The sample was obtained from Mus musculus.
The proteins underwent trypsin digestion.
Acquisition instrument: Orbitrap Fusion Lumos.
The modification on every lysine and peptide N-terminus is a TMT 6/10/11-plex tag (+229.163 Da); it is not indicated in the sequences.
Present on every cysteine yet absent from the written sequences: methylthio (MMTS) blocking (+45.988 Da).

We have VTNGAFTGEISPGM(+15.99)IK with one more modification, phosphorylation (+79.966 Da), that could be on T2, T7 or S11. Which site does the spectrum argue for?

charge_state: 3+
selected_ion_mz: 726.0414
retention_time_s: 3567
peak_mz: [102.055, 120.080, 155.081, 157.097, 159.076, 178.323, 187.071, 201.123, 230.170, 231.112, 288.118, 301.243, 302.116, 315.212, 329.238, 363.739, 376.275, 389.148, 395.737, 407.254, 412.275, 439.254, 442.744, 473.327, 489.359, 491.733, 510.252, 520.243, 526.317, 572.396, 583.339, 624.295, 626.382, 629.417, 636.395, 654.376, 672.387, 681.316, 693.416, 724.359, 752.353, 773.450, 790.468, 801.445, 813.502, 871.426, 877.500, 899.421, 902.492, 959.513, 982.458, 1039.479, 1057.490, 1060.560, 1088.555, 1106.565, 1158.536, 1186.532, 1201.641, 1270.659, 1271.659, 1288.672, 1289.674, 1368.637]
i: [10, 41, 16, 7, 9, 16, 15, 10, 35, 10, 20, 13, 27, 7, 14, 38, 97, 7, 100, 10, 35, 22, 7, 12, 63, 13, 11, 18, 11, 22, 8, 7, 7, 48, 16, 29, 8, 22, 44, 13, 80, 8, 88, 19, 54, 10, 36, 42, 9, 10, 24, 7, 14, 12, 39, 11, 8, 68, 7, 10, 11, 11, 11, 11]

The fragment evidence, b4+ at 681.316, b5+ at 752.353 and b6+ at 899.421, agrees with T2 but not with T7. The fragment evidence, b5+ at 752.353, b6+ at 899.421 and b9+ at 1186.532, agrees with T2 but not with S11. Answer: T2 (VT(+79.97)NGAFTGEISPGM(+15.99)IK).

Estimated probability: 99%
Peak annotations: 102.055 Imm-E | 120.080 Imm-F | 155.081 internal PG | 159.076 internal TG | 187.071 internal GE | 201.123 internal IS | 230.170 tag ion | 288.118 internal TGE | 301.243 a1+ | 302.116 internal PGM(+15.99) | 329.238 b1+ | 363.739 y5-CH4SO++ | 376.275 y1+ | 389.148 internal SPGM(+15.99) | 395.737 y5++ | 407.254 y6-CH4SO++ | 412.275 b2-H3PO4+ | 439.254 y6++ | 489.359 y2+ | 510.252 b2+ | 526.317 b3-H3PO4+ | 572.396 y3-CH4SO+ | 583.339 b4-H3PO4+ | 624.295 b3+ | 629.417 y4-CH4SO+ | 636.395 y3+ | 654.376 b5-H3PO4+ | 681.316 b4+ | 693.416 y4+ | 724.359 a5+ | 752.353 b5+ | 790.468 y5+ | 801.445 b6-H3PO4+ | 813.502 y6-CH4SO+ | 871.426 a6+ | 877.500 y6+ | 899.421 b6+ | 902.492 b7-H3PO4+ | 959.513 b8-H3PO4+ | 982.458 b7-H2O+ | 1039.479 b8-H2O+ | 1057.490 b8+ | 1088.555 b9-H3PO4+ | 1158.536 a9+ | 1186.532 b9+ | 1201.641 b10-H3PO4+ | 1288.672 b11-H3PO4+ | 1289.674 b11-H3PO4+ isotope | 1368.637 b11-H2O+